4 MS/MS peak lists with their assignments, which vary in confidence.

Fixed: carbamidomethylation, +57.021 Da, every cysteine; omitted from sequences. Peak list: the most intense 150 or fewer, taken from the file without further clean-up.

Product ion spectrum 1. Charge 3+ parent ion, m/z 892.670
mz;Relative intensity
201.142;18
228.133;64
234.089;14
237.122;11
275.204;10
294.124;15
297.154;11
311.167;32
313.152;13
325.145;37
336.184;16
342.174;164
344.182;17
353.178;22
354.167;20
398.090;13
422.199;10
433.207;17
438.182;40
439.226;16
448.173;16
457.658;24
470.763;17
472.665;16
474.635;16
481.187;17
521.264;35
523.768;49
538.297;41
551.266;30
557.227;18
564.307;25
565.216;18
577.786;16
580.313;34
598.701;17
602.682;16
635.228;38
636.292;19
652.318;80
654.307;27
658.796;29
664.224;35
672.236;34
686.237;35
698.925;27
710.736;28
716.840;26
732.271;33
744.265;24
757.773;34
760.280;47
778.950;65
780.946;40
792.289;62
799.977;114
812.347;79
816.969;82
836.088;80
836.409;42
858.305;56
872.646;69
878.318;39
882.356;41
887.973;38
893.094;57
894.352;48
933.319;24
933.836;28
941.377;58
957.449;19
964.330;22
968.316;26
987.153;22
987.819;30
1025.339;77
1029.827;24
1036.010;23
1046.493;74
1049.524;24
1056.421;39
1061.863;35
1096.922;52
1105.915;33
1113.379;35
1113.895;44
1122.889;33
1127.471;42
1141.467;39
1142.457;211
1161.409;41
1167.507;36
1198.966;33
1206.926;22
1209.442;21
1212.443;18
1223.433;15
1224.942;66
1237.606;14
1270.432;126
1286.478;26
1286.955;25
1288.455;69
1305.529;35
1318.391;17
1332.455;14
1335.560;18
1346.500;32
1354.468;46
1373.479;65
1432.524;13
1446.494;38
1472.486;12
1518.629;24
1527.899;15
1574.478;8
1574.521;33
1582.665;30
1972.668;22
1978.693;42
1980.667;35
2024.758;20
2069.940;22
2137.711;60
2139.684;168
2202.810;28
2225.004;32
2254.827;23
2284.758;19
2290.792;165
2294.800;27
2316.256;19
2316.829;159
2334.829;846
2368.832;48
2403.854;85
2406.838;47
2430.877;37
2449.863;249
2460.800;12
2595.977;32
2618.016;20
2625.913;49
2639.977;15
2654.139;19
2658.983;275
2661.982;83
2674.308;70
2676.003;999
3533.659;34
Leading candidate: NLNPVCGTDM[Oxidation]NTYSNECTLCMK and a calcium ion in place of two protons (+37.947 Da), position not fixed by the fragments (0.90)
Interpreted peaks:
b2 228.133
b3-NH3 325.145
b3 342.174
b4-NH3 422.199
y3 438.182
b4 439.226
b5-NH3 521.264
b5 538.297
y4 551.266
y5 652.318
y19 3+ 778.950
y6 812.347
y20 3+ 816.969
y7 941.377
y9 1142.457
y20 2+ 1224.942
b11 1270.432
y10 1305.529
b12-NH3 1354.468
y16 1978.693
y19-H2O 2316.829
y19 2334.829
y20-H2O 2430.877
precursor 2676.003

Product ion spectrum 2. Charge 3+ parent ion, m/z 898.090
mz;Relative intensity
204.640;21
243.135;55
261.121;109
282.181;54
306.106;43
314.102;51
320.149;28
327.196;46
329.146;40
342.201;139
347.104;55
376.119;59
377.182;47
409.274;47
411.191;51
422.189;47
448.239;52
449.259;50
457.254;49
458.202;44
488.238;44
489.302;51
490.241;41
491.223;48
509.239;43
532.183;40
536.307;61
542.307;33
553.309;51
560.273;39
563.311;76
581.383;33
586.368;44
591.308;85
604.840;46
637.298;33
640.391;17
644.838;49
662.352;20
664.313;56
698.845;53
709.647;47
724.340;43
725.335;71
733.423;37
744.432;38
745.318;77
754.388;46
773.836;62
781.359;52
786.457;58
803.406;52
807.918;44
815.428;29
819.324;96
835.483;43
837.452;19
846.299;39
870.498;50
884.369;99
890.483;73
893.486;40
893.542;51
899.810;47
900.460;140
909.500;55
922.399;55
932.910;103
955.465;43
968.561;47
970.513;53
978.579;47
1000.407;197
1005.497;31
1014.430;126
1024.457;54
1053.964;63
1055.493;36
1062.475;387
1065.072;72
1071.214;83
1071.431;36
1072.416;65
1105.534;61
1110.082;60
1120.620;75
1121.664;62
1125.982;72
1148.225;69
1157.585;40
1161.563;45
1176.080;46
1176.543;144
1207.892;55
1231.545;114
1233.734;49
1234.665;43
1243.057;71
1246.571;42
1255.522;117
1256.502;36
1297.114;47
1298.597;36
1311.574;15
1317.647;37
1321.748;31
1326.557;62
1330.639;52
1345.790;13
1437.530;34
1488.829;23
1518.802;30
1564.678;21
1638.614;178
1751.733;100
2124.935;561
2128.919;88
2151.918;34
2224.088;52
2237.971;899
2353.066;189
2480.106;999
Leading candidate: no reliable match

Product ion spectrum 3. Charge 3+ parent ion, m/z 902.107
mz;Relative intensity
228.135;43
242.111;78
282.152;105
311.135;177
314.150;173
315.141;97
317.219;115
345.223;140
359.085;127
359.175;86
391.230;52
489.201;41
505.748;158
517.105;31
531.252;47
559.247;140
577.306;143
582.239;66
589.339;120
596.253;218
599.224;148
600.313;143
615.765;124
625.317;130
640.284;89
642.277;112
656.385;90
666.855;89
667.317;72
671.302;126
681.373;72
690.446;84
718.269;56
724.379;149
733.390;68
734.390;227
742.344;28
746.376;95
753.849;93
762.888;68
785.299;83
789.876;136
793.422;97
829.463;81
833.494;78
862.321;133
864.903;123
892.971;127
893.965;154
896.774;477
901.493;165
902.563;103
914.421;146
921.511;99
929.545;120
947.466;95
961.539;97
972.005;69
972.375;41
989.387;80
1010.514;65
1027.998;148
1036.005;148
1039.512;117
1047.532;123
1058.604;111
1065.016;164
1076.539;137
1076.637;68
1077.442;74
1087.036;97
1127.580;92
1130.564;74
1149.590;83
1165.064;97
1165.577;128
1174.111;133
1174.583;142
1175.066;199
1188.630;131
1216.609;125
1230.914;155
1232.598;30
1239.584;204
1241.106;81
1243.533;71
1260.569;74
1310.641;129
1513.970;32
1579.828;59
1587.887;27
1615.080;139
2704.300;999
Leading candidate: NLMSSTEYQIAVFAVSAHTASEGLR and a sodium ion in place of a proton (+21.982 Da), position not fixed by the fragments (0.40)
Interpreted peaks:
b2 228.135
y3 345.223
b3 359.175
y10-H2O 2+ 505.748
y7 733.390
b7 785.299
y10-H2O 1010.514
b19-H2O 2+ 1027.998
y19 2+ 1036.005
y11 1127.580
y22-NH3 2+ 1165.064
b11-NH3 1243.533
b11 1260.569
precursor 2704.300

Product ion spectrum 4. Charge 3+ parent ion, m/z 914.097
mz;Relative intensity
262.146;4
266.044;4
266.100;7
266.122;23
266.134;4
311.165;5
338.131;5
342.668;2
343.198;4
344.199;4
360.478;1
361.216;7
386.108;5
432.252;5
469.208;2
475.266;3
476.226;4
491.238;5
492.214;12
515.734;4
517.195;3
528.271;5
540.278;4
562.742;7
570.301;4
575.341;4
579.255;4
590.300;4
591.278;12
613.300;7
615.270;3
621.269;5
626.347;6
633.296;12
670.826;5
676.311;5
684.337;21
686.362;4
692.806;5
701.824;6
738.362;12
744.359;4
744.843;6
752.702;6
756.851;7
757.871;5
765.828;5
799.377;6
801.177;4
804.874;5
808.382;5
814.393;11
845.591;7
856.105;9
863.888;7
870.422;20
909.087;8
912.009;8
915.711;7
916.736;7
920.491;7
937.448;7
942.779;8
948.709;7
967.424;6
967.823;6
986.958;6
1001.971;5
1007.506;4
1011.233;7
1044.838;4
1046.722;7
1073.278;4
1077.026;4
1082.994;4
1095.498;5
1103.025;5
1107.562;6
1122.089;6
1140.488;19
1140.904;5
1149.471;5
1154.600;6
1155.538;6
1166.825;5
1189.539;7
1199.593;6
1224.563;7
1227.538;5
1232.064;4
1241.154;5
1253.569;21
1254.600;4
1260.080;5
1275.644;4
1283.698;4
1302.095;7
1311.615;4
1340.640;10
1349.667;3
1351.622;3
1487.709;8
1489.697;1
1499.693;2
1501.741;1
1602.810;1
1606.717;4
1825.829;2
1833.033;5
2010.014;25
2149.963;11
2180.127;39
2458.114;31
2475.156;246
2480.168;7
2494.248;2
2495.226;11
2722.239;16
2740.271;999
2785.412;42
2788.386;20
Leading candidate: HQPEVFCNQIFINNEWHDAVSR (0.90)
Order not shown by the fragments: C7-Q9, N14-E15, H17-D18, S21-R22
Interpreted peaks:
y2 262.146
b2 266.122
y6 2+ 342.668
y3 361.216
y4 432.252
y8-H2O 2+ 491.238
b4 492.214
b5 591.278
y11 2+ 670.826
y6 684.337
b6 738.362
y12 2+ 744.359
b13 2+ 814.393
y7 870.422
y16 2+ 1001.971
y9-H2O 1095.498
b9 1140.488
y19 2+ 1189.539
y10 1227.538
b10 1253.569
y21 2+ 1302.095
y11 1340.640
y12 1487.709
y15-NH3 1825.829
y17 2149.963
y20-NH3 2458.114
y20 2475.156
precursor 2740.271

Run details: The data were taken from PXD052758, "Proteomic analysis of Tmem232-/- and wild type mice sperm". In terms of species, the sample is from Mus musculus. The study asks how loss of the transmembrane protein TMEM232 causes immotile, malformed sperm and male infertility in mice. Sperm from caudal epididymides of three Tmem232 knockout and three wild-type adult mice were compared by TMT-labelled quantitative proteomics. Cleaved with trypsin. The mass spectrometer used for acquisition was timsTOF Pro. Charge deconvolution was applied to those fragments whose charge was readable.